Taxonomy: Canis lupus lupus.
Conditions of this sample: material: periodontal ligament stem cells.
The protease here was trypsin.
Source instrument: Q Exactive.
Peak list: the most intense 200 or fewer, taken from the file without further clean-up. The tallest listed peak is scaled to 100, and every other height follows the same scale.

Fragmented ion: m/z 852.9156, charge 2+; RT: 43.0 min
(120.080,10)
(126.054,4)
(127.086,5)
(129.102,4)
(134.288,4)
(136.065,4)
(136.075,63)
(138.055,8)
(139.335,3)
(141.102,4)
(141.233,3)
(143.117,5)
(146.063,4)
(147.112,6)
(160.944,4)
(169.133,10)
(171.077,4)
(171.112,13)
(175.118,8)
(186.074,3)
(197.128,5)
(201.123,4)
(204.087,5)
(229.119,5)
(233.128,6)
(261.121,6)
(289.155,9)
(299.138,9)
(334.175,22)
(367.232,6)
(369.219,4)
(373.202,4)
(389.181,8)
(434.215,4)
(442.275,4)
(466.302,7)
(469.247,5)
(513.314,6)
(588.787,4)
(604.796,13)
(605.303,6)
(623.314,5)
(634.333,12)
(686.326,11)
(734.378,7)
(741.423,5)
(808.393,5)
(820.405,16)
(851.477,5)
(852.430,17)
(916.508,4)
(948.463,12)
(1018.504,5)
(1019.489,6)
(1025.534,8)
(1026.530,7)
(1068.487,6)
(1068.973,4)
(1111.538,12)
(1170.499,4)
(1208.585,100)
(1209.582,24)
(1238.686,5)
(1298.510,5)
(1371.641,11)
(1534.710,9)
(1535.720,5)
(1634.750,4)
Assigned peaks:
y1 175.118
y3 434.215
y5 634.333
y6 820.405
y7 948.463
y8 1111.538
y9 1208.585
y9++ 604.796
y10 1371.641
y10++ 686.326
y11 1534.710
b2 171.112
b3 334.175
a2 143.117
internal SL 201.123
internal YP-CO 233.128
internal YP 261.121
internal PYQ 389.181
Imm-Y 136.075
y9++ M+1 605.303
y9 M+1 1209.582
y11 M+1 1535.720
Peptide: VAYYPYQWSLMQR [99%]
Theoretical neutral mass: 1703.8130 Da | Backbone bonds with an ion: 9 of 12 | Protein match: NADH dehydrogenase [ubiquinone] 1 alpha subcomplex subunit 1 (NDUFA1, A0A8C0YYZ7) | Organism: Canis lupus | Order taken from the database: V1-A2, S9-L10, M11-Q12